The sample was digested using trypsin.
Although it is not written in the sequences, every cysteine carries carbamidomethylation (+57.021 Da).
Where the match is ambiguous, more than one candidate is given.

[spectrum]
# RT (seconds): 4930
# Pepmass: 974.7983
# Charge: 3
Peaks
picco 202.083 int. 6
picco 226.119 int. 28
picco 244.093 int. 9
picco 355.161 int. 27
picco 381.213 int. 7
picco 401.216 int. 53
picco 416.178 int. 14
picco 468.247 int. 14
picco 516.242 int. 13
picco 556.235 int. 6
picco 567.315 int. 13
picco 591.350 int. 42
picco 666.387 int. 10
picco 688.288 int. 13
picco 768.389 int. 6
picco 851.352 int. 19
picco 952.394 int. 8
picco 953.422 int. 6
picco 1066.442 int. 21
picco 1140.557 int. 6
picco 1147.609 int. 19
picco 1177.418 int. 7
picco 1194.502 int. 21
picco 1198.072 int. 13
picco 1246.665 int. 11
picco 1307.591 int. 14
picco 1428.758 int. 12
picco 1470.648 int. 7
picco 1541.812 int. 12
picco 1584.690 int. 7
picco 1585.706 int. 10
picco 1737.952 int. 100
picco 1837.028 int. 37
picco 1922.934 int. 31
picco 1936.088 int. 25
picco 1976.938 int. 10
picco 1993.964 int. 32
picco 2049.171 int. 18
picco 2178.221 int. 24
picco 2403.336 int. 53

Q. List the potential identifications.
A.
1. ATNEIDWVAPLKNYIQNTYGDDPER (prob. 99%)

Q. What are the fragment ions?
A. 401.216: y3 | 1993.964: y17 | 1922.934: y16 | 1066.442: y9 | 1194.502: y10 | 851.352: y7 | 416.178: b4 | 1307.591: y11 | 688.288: y6 | 516.242: y4 | 1976.938: y17-17 | 1585.706: y13 isotope | 952.394: y8 | 1584.690: y13 | 1470.648: y12